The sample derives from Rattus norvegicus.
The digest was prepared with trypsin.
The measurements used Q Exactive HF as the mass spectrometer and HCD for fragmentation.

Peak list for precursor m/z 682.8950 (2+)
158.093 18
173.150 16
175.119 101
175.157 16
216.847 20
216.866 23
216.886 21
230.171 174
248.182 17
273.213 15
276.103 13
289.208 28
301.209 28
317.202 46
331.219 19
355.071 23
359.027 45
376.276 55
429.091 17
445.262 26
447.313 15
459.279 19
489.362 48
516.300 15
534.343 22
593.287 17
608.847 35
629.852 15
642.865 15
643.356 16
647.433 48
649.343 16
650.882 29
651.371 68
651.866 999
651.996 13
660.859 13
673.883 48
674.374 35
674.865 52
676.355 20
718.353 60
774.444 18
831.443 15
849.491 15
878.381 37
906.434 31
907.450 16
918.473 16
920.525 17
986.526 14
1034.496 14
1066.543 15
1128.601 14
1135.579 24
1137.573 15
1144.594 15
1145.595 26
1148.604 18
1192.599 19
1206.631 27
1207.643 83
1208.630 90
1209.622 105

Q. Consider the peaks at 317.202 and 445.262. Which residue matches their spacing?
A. The peaks are 128.060 apart, matching glutamine (Q) with residue mass 128.059.

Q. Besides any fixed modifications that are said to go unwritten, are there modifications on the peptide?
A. Yes, this peptide carries a TMT 6/10/11-plex tag on the N-terminus and a TMT 6/10/11-plex tag on K9.

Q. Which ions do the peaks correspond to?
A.
  230.171 intact tag
  289.208 a1+
  317.202 b1+
  376.276 y1+
  445.262 b2+
  447.313 y2+
  516.300 b3+
  534.343 y3+
  647.433 y4+
  673.883 p-H2O++
  674.374 p-NH3++
  718.353 b5+
  831.443 b6+
  849.491 y6+
  918.473 b7+
  920.525 y7+

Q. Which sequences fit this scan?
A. (tmt)-SQASDLSAK(tmt) (firm, 99%)

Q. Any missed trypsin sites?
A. None present.